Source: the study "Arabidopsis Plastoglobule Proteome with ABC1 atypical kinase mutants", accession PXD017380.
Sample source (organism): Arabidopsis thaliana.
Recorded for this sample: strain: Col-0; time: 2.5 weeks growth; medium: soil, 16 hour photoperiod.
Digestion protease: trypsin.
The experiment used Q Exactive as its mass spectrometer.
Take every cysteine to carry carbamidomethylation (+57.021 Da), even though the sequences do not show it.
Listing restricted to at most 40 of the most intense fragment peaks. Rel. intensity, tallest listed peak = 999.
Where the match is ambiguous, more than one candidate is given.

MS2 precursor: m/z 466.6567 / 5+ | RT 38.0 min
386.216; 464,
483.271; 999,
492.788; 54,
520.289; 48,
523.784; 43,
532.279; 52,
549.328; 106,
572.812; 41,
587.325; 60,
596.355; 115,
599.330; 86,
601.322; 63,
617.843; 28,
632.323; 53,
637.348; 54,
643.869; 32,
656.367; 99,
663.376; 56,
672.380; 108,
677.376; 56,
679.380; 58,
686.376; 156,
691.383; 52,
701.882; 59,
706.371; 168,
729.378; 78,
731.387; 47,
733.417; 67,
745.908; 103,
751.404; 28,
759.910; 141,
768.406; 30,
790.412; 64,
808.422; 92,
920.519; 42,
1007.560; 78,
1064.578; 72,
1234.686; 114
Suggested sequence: TNFGIGHSIKDLLEAHIPPGGR, 90%
Modified residues: none
Intensity explained: 48%
Cleavages seen: 8 of 21
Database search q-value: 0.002
Measured neutral mass: 2328.247 Da
Order not shown by the fragments: T1-F3, I5-I9, K10-L12, L13-A15, P19-R22
Peak assignments: 386.216 y4 | 483.271 y5 | 523.784 y10^2+ | 596.355 y6 | 637.348 y18^3+ | 656.367 y19^3+ | 701.882 y13^2+ | 733.417 y7 | 790.412 b15-NH3^2+